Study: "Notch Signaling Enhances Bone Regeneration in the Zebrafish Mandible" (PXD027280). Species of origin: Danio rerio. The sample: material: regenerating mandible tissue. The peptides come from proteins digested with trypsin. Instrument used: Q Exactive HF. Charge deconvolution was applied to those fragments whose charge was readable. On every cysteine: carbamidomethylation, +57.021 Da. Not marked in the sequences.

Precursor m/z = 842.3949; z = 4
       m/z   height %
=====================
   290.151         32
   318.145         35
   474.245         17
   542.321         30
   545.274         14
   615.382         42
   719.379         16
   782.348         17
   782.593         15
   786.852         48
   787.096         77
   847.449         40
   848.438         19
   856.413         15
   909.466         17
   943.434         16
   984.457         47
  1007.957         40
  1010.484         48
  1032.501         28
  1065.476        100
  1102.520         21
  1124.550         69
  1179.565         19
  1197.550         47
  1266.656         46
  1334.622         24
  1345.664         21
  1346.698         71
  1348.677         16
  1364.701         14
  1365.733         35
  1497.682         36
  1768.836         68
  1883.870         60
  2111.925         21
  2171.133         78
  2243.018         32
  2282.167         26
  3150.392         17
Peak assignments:
ion	m/z
b7	719.379
b8	847.449
y14 2+	856.413
y8	984.457
y17 2+	1007.957
y18 2+	1065.476
b10	1124.550
y10-H2O	1179.565
y10	1197.550
y11	1334.622
y12	1497.682
y15	1768.836
y16	1883.870
y18-H2O	2111.925
y19	2243.018
Possible identities:
#1 SIQPHGVQYNIDMDGTLYHNVLEESYTDK [good]
Modifications: none; Calculated monoisotopic mass: 3365.5510 Da; Precursor error: -0.2 ppm; Intensity explained: 44%; Bonds covered: 12 of 28; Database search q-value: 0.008; Protein's organism: Danio rerio; Neutral mass: 3365.550 Da; Stretches of unproven order: S1-V7, Y9-N10, T16-L17, N20-V21, L22-K29